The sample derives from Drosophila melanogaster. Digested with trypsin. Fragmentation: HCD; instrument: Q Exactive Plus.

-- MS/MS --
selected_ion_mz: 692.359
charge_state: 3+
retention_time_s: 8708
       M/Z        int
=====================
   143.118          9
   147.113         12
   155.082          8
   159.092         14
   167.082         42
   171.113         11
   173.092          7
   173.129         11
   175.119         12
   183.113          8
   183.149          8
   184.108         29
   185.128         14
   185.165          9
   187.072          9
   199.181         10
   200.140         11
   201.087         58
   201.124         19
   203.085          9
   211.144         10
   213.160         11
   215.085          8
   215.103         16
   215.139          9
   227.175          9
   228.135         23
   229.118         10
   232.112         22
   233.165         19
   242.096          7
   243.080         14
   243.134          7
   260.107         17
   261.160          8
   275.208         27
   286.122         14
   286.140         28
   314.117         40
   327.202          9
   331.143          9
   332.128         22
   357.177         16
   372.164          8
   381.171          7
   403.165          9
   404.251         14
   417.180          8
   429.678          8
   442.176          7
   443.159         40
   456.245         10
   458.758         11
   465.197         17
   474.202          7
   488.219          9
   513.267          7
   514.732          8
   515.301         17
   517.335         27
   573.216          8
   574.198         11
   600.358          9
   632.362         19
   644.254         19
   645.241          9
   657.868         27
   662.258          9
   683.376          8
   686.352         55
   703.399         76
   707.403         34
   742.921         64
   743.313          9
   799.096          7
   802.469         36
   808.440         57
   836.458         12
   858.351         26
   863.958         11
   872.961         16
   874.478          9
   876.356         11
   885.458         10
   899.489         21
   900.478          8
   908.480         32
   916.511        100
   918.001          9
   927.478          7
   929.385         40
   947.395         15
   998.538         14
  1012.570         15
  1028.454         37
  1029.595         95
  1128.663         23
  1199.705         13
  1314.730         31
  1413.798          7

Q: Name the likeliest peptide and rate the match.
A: QMAEMAVDAVLNVADIEKK
Confidence: secure
Next best: none

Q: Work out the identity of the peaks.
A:
  143.118 int(AV-CO)
  147.113 y1
  171.113 int(AV)
  173.092 int(AE-CO)
  185.165 int(VL-CO)
  187.072 int(DA)
  200.140 int(LN-CO)
  201.087 int(AE)
  201.124 int(DI-CO)
  203.085 int(MA)
  213.160 int(VL)
  215.103 int(VD)
  215.139 int(IE-CO)
  228.135 int(LN)
  229.118 int(DI)
  232.112 a2
  242.096 b2-H2O
  243.080 b2-NH3
  243.134 int(IE)
  260.107 b2
  275.208 y2
  286.140 int(AVD)
  314.117 b3-NH3
  327.202 int(VLN)
  331.143 b3
  332.128 int(MAE)
  357.177 int(AVDA)
  403.165 int(AEMA)
  404.251 y3
  417.180 int(MAVD)
  442.176 b4-H2O
  443.159 b4-NH3
  458.758 y8++
  515.301 y9++
  517.335 y4
  573.216 b5-H2O
  574.198 b5-NH3
  600.358 y11++
  632.362 y5
  644.254 b6-H2O
  645.241 b6-NH3
  657.868 y12++
  662.258 b6
  686.352 precursor-H2O+++
  703.399 y6
  707.403 y13++
  742.921 y14++
  802.469 y7
  808.440 y15++
  858.351 b8-H2O
  863.958 y16-H2O++
  872.961 y16++
  876.356 b8
  899.489 y8-NH3
  908.480 y17++
  916.511 y8
  929.385 b9-H2O
  947.395 b9
  1012.570 y9-NH3
  1028.454 b10-H2O
  1029.595 y9
  1128.663 y10
  1199.705 y11
  1314.730 y12
  1413.798 y13

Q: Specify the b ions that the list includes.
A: b2, b3, b6, b8 and b9.

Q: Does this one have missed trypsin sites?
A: 1 missed: after K18.

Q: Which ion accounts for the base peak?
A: m/z 916.511: y8, the last 8 residues (NVADIEKK), charge 1+.